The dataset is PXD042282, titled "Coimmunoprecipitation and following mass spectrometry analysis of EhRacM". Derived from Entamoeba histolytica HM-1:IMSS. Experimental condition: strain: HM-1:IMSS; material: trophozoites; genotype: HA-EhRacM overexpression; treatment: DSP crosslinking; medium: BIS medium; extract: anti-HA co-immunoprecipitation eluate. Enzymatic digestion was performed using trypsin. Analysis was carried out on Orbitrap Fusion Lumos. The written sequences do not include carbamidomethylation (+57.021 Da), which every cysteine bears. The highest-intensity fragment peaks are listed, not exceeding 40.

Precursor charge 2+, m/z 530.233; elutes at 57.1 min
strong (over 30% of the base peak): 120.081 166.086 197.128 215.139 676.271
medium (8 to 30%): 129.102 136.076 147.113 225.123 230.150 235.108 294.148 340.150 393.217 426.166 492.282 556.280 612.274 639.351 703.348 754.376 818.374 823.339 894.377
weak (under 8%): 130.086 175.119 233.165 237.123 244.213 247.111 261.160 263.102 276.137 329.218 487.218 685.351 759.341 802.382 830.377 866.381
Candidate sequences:
1. REM(ox)GADFAF	90%
Mods: oxidation on M3 | Explained intensity: 39% | Bonds covered: 3 of 8 | Precursor neutral mass: 1058.451 Da | Order not fixed by the main ion series: R1-D6
Fragment ions: 120.08 = imm F, 166.09 = y1, 237.12 = y2, 612.27 = b6-64, 676.27 = b6, 759.34 = b7-64, 823.34 = b7, 830.38 = b8-64, 866.38 = a8, 894.38 = b8
Further peaks fit a co-eluting peptide: ELDFYVM(ox)K, 2+, precursor 530.76. Ions: 147.11 = y1, 294.15 = y2, 393.22 = y3, 556.28 = y4, 703.35 = y5, 818.37 = y6